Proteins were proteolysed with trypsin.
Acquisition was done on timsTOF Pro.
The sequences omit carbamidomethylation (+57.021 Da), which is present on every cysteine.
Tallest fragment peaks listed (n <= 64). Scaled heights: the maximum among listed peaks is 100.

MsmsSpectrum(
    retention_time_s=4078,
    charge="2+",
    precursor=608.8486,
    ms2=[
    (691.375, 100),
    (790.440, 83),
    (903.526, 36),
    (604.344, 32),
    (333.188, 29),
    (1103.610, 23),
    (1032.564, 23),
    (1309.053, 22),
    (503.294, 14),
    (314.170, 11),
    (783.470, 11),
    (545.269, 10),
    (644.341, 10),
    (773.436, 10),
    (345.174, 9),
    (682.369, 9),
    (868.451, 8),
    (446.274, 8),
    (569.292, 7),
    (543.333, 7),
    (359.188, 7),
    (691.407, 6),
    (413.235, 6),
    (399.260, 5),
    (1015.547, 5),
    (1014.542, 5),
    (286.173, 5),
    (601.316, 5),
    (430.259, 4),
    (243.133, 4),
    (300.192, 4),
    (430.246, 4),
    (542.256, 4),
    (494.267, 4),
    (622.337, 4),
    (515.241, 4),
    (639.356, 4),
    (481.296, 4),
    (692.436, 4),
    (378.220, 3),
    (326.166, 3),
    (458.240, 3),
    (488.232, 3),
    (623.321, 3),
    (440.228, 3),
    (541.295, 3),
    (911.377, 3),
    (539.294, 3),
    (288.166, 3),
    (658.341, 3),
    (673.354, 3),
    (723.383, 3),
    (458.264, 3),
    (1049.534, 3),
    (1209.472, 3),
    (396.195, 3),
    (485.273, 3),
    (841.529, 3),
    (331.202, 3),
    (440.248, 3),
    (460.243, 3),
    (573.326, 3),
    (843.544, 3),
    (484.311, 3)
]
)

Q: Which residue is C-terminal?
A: K, that is, lysine.

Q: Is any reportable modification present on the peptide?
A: No, nothing to report.

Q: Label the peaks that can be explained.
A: 243.133 = internal EI, 286.173 = a3, 300.192 = internal IVS, 314.170 = b3, 333.188 = y2, 345.174 = internal VSTG, 413.235 = internal AEIV, 446.274 = y3, 458.240 = internal TGLW, 503.294 = y4, 604.344 = y5, 673.354 = y6-H2O, 691.375 = y6, 790.440 = y7, 903.526 = y8, 1015.547 = y9-NH3, 1032.564 = y9, 1103.610 = y10

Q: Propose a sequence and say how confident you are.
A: LAEIVSTGLWK
Confidence in the match: 0.99
Also possible: none